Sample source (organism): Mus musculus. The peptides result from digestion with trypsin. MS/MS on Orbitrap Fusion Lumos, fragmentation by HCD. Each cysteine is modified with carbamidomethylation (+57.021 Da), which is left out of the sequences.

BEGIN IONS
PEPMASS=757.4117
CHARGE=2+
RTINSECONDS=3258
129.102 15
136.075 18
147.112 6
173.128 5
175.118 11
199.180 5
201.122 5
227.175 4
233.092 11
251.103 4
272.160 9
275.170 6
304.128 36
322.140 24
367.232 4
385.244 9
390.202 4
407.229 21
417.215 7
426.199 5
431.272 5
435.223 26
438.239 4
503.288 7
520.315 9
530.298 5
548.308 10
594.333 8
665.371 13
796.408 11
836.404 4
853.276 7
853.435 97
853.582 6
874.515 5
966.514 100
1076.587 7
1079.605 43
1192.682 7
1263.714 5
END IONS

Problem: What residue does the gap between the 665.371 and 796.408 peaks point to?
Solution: The peaks are 131.037 apart, matching methionine (M) with residue mass 131.040.

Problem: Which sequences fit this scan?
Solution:
- YSALIIGMAYGAKR (prob. 99%)

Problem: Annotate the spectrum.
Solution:
966.514 y9
853.435 y8
1079.605 y10
304.128 b3-H2O
435.223 b4
322.140 b3
407.229 a4
136.075 immonium Y
665.371 y6
796.408 y7
233.092 b2-H2O
175.118 y1
548.308 b5
272.160 internal-SAL
520.315 a5
385.244 internal-SALI
594.333 y5
1192.682 y11
417.215 b4-H2O
1263.714 y12
530.298 b5-H2O
431.272 y4
199.180 internal-LI-CO
251.103 b2
836.404 y8-NH3
227.175 internal-LI
390.202 y7-NH3++

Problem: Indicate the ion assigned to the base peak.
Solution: The ion y9 gives the peak at m/z 966.514; it corresponds to the last 9 residues (IGMAYGAKR), charge 1+.

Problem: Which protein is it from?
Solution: ATP synthase F(0) complex subunit e, mitochondrial (Atp5me, Q06185), residues 16 to 29.

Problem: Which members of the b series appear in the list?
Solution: b2, b3, b4 and b5.